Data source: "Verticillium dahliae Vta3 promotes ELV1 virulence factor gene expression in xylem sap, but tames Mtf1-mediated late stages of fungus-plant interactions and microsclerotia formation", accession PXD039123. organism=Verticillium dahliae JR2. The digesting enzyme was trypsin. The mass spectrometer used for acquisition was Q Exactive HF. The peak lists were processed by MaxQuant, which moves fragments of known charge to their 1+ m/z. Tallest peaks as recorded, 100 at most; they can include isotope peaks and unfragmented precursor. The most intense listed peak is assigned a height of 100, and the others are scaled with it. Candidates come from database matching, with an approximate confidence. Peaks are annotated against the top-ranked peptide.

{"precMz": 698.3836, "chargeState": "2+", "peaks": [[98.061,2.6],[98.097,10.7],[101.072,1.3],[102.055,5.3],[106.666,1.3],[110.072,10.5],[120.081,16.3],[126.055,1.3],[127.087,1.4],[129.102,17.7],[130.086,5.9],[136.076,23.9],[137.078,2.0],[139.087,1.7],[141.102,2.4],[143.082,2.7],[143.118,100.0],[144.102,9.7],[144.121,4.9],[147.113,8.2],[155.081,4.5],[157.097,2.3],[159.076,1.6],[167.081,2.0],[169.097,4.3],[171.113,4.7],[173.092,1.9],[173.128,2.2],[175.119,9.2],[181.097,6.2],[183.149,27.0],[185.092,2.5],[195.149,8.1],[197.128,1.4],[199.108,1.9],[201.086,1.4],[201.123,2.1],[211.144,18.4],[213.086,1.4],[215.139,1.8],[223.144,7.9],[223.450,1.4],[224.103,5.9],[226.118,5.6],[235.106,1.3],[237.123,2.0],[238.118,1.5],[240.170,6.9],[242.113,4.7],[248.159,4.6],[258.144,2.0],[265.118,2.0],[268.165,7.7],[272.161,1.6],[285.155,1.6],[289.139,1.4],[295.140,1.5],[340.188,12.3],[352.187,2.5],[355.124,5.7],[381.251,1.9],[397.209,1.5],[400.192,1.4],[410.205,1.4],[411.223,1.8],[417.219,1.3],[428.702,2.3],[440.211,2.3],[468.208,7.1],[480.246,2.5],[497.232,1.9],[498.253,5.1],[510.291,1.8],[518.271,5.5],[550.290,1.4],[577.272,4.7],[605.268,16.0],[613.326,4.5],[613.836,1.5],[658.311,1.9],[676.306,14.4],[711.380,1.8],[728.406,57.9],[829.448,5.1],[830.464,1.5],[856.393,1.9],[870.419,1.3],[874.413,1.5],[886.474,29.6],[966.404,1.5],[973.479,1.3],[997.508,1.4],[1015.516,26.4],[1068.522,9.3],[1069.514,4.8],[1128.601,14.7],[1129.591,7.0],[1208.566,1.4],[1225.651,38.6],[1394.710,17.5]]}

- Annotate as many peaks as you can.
  175.119	y1+
417.219	y3+
518.271	y4+
728.406	y6+
829.448	y7+
886.474	y8+
1015.516	y9+
1128.601	y10+
1225.651	y11+
613.326	y11++
171.113	b1+
268.165	b2+
381.251	b3+
510.291	b4+
400.192	y3-NH3+
711.380	y6-NH3+
997.508	y9-H2O+
143.118	a1+
240.170	a2+
159.076	int(GT)
181.097	int(TP-H2O)
183.149	int(PL-CO)
197.128	int(IT-H2O)
199.108	int(TP)
211.144	int(PL)
215.139	int(IT)
340.188	int(PLE)
397.209	int(PLEG)
498.253	int(PLEGT)
101.072	imm(Q)
102.055	imm(E)
144.121	a1+ isotope

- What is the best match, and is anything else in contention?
  [+57.0215]-IPLEGTPITNQR, probable, 90%

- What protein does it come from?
  Cysteine proteinase 1, mitochondrial (BJF96_g3743, A0AA44WPB0), residues 108 to 119 (not unique: other genes encoding it, 1).

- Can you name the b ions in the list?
  b1, b2, b3 and b4.

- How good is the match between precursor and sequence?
  Theoretical m/z = 698.3832, thus error = +0.6 ppm.

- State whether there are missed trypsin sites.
  No missed sites.